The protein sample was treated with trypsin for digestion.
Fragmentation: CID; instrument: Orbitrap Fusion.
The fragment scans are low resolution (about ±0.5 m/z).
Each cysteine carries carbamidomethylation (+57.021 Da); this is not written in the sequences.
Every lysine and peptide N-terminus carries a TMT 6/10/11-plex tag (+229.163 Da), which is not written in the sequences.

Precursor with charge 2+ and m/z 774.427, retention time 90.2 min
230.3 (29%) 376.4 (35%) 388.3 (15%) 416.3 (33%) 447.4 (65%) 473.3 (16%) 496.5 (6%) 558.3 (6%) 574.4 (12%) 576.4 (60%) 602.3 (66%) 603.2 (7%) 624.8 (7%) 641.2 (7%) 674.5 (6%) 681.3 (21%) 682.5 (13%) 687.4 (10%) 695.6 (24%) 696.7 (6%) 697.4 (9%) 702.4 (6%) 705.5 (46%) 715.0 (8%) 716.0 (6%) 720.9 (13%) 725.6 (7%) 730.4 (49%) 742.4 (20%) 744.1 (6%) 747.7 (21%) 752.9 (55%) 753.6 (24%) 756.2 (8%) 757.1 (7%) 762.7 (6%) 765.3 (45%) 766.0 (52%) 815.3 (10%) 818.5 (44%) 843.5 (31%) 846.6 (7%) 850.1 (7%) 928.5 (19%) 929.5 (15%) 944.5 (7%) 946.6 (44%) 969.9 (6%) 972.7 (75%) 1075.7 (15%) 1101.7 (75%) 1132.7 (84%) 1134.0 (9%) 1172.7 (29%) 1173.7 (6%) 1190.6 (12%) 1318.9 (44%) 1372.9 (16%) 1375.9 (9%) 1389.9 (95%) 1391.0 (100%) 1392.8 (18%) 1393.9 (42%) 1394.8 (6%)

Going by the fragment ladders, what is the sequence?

The precursor is at m/z 774.427, its charge is 2+, and its neutral mass is 1546.839 Da.

y-ion series, C-terminus onward, starting at 19.018 (water plus a proton):
y1 376.4: +357.4 = K(+229.16)
y2 447.4: +71.0 = A
y3 576.4: +129.0 = E
y4 705.5: +129.1 = E
y5 818.5: +113.0 = L/I
y6 946.6: +128.1 = Q
y7 1075.7: +129.1 = E
y8 1132.7: +57.0 = G
The whole peptide (MH+) lies 415.1 above the last y ion, matching W with the terminal +229.16

From the N-terminus, the b series, with one proton (1.007) as its origin:
b1 416.3: +415.3 = W with the terminal +229.16
b2 473.3: +57.0 = G
b3 602.3: +129.0 = E
b4 730.4: +128.1 = Q
b5 843.5: +113.1 = L/I
b6 972.7: +129.2 = E
b7 1101.7: +129.0 = E
b8 1172.7: +71.0 = A
Delta mass, final b ion to full peptide (MH+ minus water): 357.1 = K(+229.16)

Match: WGEQLEEAK, calculated mass 1546.840 Da. Note that the steps do not separate L from I.

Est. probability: 99%
Labelled peaks: 376.4 y1; 447.4 y2; 576.4 y3; 705.5 y4; 818.5 y5; 946.6 y6; 1075.7 y7; 1132.7 y8; 416.3 b1; 473.3 b2; 602.3 b3; 730.4 b4; 843.5 b5; 972.7 b6; 1101.7 b7; 1172.7 b8; 687.4 y4-H2O; 388.3 a1; 574.4 a3; 702.4 a4; 944.5 a6; 765.3 precursor-H2O++; 603.2 b3 M+1; 1173.7 b8 M+1